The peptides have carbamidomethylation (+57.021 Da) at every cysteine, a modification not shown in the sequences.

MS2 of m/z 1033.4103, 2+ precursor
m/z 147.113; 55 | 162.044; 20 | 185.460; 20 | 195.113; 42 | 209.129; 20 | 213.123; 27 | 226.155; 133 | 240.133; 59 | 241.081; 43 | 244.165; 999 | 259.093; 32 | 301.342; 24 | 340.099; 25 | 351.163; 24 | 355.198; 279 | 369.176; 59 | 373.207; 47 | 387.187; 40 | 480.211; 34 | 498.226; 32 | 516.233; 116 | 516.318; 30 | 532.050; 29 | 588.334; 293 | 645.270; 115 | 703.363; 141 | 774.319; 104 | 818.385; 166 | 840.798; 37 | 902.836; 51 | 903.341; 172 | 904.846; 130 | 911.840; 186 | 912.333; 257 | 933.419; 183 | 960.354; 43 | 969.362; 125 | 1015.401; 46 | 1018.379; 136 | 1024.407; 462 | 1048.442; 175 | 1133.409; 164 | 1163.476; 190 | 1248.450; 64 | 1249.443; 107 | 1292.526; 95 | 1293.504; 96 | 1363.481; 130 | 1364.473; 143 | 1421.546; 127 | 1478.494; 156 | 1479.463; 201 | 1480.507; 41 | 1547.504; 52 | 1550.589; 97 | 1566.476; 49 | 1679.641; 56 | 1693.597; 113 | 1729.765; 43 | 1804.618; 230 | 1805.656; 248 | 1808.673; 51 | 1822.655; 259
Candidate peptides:
* KEEEEEEDDDDDSKEPK (very likely)
Molecular formula: C81H124N20O43
Backbone bonds with an ion: 15 of 16
Protein: Chromodomain-helicase-DNA-binding protein 4 (CHD4, Q14839)
Protein positions: 133-149
Species: Homo sapiens
Precursor neutral mass: 2064.806 Da
Residues whose order the peaks leave open: S13-K14
Marked peaks: [(147.113, "y1"), (226.155, "y2-H2O"), (240.133, "b2-H2O"), (241.081, "int. EE-H2O"), (244.165, "y2"), (259.093, "int. EE"), (355.198, "y3-H2O"), (369.176, "b3-H2O"), (373.207, "y3"), (387.187, "b3"), (498.226, "b4-H2O"), (516.233, "b4"), (588.334, "y5"), (645.270, "b5"), (703.363, "y6"), (774.319, "b6"), (818.385, "y7"), (902.836, "b15-H2O++"), (903.341, "b7"), (904.846, "y15++"), (911.840, "b15++"), (933.419, "y8"), (960.354, "b16++"), (969.362, "y16++"), (1018.379, "b8"), (1024.407, "precursor-H2O++"), (1048.442, "y9"), (1133.409, "b9"), (1163.476, "y10"), (1248.450, "b10"), (1292.526, "y11"), (1363.481, "b11"), (1364.473, "b11 iso1"), (1421.546, "y12"), (1478.494, "b12"), (1547.504, "b13-H2O"), (1550.589, "y13"), (1679.641, "y14"), (1693.597, "b14"), (1804.618, "b15-H2O"), (1805.656, "b15-NH3"), (1808.673, "y15"), (1822.655, "b15")]

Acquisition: The sample under study is from Homo sapiens. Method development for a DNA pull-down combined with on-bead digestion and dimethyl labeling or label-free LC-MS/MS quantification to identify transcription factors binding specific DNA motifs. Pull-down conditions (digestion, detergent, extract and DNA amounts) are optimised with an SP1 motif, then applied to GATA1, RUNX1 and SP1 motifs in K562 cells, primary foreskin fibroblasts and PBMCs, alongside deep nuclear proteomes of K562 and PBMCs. Sample conditions: material: peripheral blood mononuclear cell nuclear extract; treatment: none (nuclear proteome); extract: nuclear extract, FASP digest; method: label-free, SAX fractionation; fraction: SAX pH 3. The digesting enzyme was trypsin. These are HCD spectra.